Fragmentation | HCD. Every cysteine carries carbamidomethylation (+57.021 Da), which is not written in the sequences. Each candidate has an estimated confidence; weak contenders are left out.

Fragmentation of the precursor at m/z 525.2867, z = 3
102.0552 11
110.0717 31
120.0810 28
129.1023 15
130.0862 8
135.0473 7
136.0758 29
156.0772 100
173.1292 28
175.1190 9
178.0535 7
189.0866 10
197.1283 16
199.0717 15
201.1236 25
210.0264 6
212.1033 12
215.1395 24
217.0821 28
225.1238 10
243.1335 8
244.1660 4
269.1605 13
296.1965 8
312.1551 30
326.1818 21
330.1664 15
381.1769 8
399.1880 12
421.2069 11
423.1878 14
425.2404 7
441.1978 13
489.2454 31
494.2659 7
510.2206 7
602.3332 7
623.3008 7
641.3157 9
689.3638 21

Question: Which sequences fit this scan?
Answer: ELSELSLLSLYGIH
Assignment confidence: high, 99%

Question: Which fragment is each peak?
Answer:
102.0552 → a1
110.0717 → immonium H
136.0758 → immonium Y
156.0772 → y1
173.1292 → int(LS-CO)
189.0866 → int(SE-CO)
199.0717 → int(SE-H2O)
201.1236 → int(LS)
215.1395 → a2
217.0821 → int(SE)
225.1238 → b2-H2O
243.1335 → b2
269.1605 → y2
312.1551 → b3-H2O
326.1818 → y3
330.1664 → b3
421.2069 → int(SLYG)
441.1978 → b4-H2O
489.2454 → y4
602.3332 → y5
641.3157 → b6-H2O
689.3638 → y6